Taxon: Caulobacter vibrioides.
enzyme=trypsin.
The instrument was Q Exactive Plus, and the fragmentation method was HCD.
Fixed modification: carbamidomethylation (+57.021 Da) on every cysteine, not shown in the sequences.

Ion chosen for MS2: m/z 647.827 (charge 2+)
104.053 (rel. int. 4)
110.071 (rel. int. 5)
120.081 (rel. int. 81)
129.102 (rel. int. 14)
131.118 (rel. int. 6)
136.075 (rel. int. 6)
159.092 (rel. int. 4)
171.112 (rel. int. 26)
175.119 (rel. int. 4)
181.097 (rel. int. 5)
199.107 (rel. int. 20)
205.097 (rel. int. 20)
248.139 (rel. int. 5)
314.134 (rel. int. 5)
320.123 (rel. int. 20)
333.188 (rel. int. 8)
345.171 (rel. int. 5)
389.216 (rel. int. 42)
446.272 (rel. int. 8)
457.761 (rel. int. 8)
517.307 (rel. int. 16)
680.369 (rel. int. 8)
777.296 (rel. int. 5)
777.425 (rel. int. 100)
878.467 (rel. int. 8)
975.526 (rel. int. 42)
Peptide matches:
  FGDPTPYALASR (0.99)
PTMs: none
Elemental formula: C59H87N15O18
Intensity explained: 88%
Organism: Caulobacter vibrioides
Residues the ladder does not order: F1-G2, A10-S11
Assignments:
y7 777.425
Imm-F 120.081
y9 975.526
y7^2 389.216
int(PT-28) 171.112
b3 320.123
int(PT) 199.107
b2 205.097
y5 517.307
y3 333.188
y6 680.369
y8 878.467
y4 446.272
Imm-Y 136.075
int(PT-18) 181.097
int(DPT) 314.134
y1 175.119